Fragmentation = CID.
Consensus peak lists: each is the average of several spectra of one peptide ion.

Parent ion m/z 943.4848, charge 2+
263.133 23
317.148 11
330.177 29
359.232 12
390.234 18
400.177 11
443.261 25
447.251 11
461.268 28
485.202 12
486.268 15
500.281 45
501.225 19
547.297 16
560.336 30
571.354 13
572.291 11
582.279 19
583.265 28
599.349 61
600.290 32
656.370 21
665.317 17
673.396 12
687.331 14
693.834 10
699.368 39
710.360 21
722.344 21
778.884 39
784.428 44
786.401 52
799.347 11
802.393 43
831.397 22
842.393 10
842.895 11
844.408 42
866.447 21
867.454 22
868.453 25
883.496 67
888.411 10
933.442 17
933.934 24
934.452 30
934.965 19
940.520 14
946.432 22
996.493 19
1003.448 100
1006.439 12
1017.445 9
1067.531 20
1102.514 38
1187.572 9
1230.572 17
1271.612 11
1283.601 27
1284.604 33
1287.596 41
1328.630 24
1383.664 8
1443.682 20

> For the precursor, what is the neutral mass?
It is 1884.955 Da, since (m/z − 1.00728) × 2 gives that value.

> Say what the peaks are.
359.232 [y3], 699.368 [y6], 786.401 [y7], 946.432 [y8], 1003.448 [y9], 1102.514 [y10], 1230.572 [y11], 1287.596 [y12], 693.834 [y13^2], 1443.682 [y14], 722.344 [y14^2], 778.884 [y15^2], 844.408 [y16^2], 330.177 [b3], 443.261 [b4], 500.281 [b5], 599.349 [b6], 656.370 [b7], 784.428 [b8], 883.496 [b9], 940.520 [b10], 1187.572 [b12], 571.354 [a6], 934.965 [prec-NH3^2]

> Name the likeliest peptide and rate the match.
VVMIGVGQVGC(cam)SPNELAR
Est. probability: 99%
Other possibilities: none in contention

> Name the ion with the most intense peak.
At m/z 1003.448 the ion is y9, which denotes the last 9 residues (GCSPNELAR), charge 1+.

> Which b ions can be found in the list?
b3, b4, b5, b6, b7, b8, b9, b10 and b12.

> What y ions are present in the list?
y3, y6, y7, y8, y9, y10, y11, y12, y13, y14, y15 and y16.